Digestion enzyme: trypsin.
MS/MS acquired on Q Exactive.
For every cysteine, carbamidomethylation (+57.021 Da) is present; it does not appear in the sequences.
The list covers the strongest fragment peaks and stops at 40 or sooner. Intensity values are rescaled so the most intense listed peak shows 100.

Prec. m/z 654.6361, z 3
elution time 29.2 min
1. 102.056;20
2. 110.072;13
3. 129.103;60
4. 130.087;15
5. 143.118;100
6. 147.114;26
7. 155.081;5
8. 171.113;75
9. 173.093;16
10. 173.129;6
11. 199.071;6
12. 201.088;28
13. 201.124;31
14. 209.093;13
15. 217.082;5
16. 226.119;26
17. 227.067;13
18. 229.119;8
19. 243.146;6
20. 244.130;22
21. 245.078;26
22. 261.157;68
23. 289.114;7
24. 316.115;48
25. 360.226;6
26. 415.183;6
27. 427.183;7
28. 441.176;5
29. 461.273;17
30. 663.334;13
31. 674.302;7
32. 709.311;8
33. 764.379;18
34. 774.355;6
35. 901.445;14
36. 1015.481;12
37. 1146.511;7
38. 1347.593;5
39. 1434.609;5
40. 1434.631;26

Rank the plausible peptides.
VAEDLSSNMNHTSDTVNK
Confidence: near certain
Other candidates: -

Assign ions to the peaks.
[(102.056, "immonium E"), (110.072, "immonium H"), (129.103, "y1-H2O"), (130.087, "y1-NH3"), (143.118, "a2"), (147.114, "y1"), (171.113, "b2"), (173.093, "int(AE-CO)"), (173.129, "int(LS-CO)"), (199.071, "int(DT-H2O)"), (201.088, "int(AE)"), (201.124, "int(LS)"), (217.082, "int(DT)"), (227.067, "int(ED-H2O)"), (229.119, "int(DL)"), (243.146, "y2-H2O"), (244.130, "y2-NH3"), (245.078, "int(ED)"), (261.157, "y2"), (289.114, "int(SSN)"), (316.115, "int(AED)"), (360.226, "y3"), (415.183, "b4"), (441.176, "int(HTSD)"), (461.273, "y4"), (663.334, "y6"), (674.302, "y12(2+)"), (709.311, "y13-NH3(2+)"), (764.379, "y7"), (774.355, "y14(2+)"), (901.445, "y8"), (1015.481, "y9"), (1146.511, "y10"), (1347.593, "y12"), (1434.631, "y13")]

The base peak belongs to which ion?
That's a2 at m/z 143.118, in other words the first 2 residues (VA), charge 1+, minus CO.

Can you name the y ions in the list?
y1, y2, y3, y4, y6, y7, y8, y9, y10, y12, y13 and y14.